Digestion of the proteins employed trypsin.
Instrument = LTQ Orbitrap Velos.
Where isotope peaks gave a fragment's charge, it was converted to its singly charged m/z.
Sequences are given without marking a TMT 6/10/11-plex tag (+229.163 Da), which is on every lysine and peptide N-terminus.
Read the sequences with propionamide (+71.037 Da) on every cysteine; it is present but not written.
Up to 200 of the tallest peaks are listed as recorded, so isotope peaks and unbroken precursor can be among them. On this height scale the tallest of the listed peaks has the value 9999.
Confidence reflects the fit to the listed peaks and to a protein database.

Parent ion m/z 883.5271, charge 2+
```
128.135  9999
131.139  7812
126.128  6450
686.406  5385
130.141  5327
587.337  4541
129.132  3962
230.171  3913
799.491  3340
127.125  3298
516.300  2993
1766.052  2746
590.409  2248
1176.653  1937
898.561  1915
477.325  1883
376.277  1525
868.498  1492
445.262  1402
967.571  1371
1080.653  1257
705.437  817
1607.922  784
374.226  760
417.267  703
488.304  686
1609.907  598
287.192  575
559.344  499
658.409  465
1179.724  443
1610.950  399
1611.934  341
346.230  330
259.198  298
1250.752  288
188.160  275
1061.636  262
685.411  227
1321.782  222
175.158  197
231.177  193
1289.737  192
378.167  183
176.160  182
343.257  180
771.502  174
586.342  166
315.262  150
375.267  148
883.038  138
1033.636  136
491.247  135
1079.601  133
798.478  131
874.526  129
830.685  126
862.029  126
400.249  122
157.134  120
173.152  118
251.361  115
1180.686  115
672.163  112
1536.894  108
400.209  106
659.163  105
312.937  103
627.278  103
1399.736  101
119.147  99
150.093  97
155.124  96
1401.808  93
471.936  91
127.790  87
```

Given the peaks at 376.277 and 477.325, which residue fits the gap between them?
It works out to 101.048, which fits threonine (T) (residue mass 101.048).

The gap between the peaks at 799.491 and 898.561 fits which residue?
The difference is 99.070, which corresponds to valine (V), residue mass 99.068.

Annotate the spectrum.
376.277 -> y(1) +K | 477.325 -> y(2) +T | 590.409 -> y(3) +I | 705.437 -> y(4) +D | 868.498 -> y(5) +Y | 967.571 -> y(6) +V | 1080.653 -> y(7) +I | 1179.724 -> y(8) +V | 1250.752 -> y(9) +A | 287.192 -> b(1) +G | 374.226 -> b(2) +S | 445.262 -> b(3) +A | 516.300 -> b(4) +A | 587.337 -> b(5) +A | 686.406 -> b(6) +V | 799.491 -> b(7) +I | 898.561 -> b(8) +V | 1176.653 -> b(10) +YD | 1289.737 -> b(11) +I | 259.198 -> a(1) | 346.230 -> a(2) | 417.267 -> a(3) | 488.304 -> a(4) | 559.344 -> a(5) | 658.409 -> a(6) | 874.526 -> parent-H2O²⁺ | 1766.052 -> parent | 378.167 -> int. VYD | 230.171 -> intact tag | 126.128 -> tag reporter | 127.125 -> tag reporter | 128.135 -> tag reporter | 129.132 -> tag reporter | 130.141 -> tag reporter | 131.139 -> tag reporter

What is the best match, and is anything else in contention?
GSAAAVIVYDITK
ID confidence: confident, 99%
Close rivals: -

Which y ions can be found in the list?
y1, y2, y3, y4, y5, y6, y7, y8 and y9.

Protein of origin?
Ras-related protein Rab-31 (Rab31, Q921E2), residues 78 to 90.

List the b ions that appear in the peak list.
b1, b2, b3, b4, b5, b6, b7, b8, b10 and b11.

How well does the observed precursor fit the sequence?
The calculated value is m/z 883.5268, and the resulting error is +0.3 ppm.